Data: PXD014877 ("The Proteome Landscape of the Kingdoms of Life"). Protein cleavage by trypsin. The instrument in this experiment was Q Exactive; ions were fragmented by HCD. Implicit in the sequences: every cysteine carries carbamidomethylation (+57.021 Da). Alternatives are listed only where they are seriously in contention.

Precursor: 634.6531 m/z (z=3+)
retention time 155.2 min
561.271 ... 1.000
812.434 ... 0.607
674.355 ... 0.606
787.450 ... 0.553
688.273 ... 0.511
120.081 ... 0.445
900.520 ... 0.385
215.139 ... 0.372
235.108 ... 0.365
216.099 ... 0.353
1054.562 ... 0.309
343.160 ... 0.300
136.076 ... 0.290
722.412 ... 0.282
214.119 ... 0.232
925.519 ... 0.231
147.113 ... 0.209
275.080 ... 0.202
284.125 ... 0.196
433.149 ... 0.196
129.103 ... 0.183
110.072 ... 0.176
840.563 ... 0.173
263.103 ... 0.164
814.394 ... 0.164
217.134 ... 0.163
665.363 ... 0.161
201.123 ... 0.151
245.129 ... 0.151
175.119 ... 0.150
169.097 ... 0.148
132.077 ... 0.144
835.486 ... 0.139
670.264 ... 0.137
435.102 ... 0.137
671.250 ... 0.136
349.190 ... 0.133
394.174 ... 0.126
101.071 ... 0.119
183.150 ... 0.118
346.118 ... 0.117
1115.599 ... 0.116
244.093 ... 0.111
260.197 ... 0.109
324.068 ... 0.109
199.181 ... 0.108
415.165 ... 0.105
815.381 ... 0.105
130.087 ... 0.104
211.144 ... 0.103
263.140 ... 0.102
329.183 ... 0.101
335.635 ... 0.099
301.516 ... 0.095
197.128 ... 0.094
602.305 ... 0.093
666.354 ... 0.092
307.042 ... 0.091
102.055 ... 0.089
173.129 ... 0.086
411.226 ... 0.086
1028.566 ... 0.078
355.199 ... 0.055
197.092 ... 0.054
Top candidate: NCASPSAVSQLILPDAMK
Estimated confidence: high, 99%
Lower-ranked matches: none
Mods: only the fixed ones | Formula: C80H136N22O27S2 | Backbone bonds with an ion: 9 of 17 | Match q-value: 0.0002 | Observed mass: 1900.937 Da
Interpreted peaks: y1 = 147.113; y3 = 349.190; y5 = 561.271; y6 = 674.355; y8 = 900.520; b2 = 275.080; b3 = 346.118; b4 = 433.149; b7 = 688.273; y1-H2O = 129.103; y1-NH3 = 130.087; b7-H2O = 670.264; b7-NH3 = 671.250; int(PDA) = 284.125; int(SQL) = 329.183; int(ASPS) = 343.160; int(PSAV) = 355.199; int(PDAM) = 415.165; imm(Q) = 101.071